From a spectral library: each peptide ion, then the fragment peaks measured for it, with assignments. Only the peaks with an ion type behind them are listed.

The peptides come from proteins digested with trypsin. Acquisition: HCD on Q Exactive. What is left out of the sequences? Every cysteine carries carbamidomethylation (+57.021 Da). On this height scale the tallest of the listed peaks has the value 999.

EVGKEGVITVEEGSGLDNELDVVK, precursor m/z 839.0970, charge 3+
[102.06, 372] a1|[129.10, 310] y1-H2O|[130.09, 93] y1-NH3|
[147.11, 365] y1|[173.13, 181] y3++|[186.12, 344] int. GK|
[201.12, 509] a2|[211.11, 85] b2-H2O|[229.12, 314] b2|
[246.18, 398] y2|[259.09, 154] int. EE|[286.14, 78] b3|
[345.25, 83] y3|[448.25, 164] b9-H2O++|[460.28, 310] y4|
[562.31, 89] b11-H2O++|[573.36, 157] y5|[681.35, 324] b7-H2O|
[699.36, 134] b7|[794.43, 378] b8-H2O|[812.45, 190] b8|
[816.44, 328] y7|[895.48, 434] b9-H2O|[913.49, 333] b9|
[931.48, 999] y8|[994.55, 109] b10-H2O|[1042.51, 92] y20-H2O++|
[1044.54, 166] y9|[1101.58, 665] y10|[1141.59, 117] b11|
[1188.60, 143] y11|[1227.60, 92] y12-H2O|[1245.62, 526] y12|
[1357.66, 107] y13-NH3|[1374.67, 147] y13|[1503.69, 307] y14
ID confidence: secure, 99%